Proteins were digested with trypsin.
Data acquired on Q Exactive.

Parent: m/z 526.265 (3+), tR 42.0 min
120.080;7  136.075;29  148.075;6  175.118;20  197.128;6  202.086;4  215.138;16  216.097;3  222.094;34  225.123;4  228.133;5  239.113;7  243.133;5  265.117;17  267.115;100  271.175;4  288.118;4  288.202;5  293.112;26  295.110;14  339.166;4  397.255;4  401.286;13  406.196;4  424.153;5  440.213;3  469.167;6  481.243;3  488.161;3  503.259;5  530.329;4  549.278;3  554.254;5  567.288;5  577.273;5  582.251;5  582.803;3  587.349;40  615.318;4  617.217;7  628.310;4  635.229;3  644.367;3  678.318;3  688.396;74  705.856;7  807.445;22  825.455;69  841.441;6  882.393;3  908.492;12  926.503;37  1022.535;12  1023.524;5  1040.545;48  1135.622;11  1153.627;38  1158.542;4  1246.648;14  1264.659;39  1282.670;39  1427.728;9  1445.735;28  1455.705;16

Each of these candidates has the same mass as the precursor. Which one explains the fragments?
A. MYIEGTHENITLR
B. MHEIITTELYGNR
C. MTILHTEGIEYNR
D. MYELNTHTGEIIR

Option: D; peptide: MYELNTHTGEIIR. Number of matched b and y ions: 6 for A, 2 for B, 2 for C and 14 for D.

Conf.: 0.99
Peak identities:
267.115  a2
688.396  y6
825.455  y7
1040.545  y9
587.349  y5
1264.659  y11-H2O
1282.670  y11
1153.627  y10
926.503  y8
136.075  imm Y
1445.735  y12
293.112  int. YE
807.445  y7-H2O
175.118  y1
265.117  int. YE-CO
215.138  int. EL-CO
295.110  b2
401.286  y3
1022.535  y9-H2O
908.492  y8-H2O
1135.622  y10-H2O
1427.728  y12-H2O
239.113  int. TH
1023.524  y9-NH3
424.153  b3
228.133  int. LN
243.133  int. EL
288.202  y2
271.175  y2-NH3
530.329  y4
288.118  int. TGE
406.196  int. YEL
225.123  int. EL-H2O
216.097  int. NT
Looks chimeric with: QEDDFVITDDHIK/3 at m/z 525.58, with y3 397.255, b4 488.161, b5 635.229, y7 841.441